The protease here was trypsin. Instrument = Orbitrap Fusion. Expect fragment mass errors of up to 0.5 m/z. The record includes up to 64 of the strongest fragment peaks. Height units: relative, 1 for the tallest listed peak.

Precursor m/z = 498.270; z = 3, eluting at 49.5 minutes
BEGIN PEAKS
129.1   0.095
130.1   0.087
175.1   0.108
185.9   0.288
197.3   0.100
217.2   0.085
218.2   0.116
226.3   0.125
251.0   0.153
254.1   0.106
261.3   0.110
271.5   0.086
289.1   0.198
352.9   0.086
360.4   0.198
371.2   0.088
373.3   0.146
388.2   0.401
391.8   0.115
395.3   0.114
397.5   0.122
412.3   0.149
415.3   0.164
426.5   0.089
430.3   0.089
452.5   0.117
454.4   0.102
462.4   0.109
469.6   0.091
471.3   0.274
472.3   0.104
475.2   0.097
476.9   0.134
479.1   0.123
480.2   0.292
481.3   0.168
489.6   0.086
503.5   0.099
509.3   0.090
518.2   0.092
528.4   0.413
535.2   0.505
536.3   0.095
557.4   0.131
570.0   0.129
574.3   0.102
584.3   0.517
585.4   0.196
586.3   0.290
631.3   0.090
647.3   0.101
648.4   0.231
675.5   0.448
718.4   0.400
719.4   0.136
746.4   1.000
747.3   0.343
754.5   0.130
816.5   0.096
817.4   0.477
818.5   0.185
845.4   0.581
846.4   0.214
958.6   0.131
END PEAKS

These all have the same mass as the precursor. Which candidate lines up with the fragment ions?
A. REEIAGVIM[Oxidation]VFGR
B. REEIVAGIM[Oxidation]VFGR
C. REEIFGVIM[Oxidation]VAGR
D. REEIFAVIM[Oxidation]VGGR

Best fit: D

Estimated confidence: 99%
Peak identities: 175.1: y1+ +R | 289.1: y3+ +GG | 388.2: y4+ +V | 535.2: y5+ +M[Oxidation] | 648.4: y6+ +I | 415.3: b3+ +REE | 528.4: b4+ +I | 675.5: b5+ +F | 746.4: b6+ +A | 845.4: b7+ +V | 958.6: b8+ +I | 371.2: y4-NH3+ | 129.1: a1+ | 631.3: b11++ or y6-NH3+ | 536.3: y5+ isotope | 846.4: b7+ isotope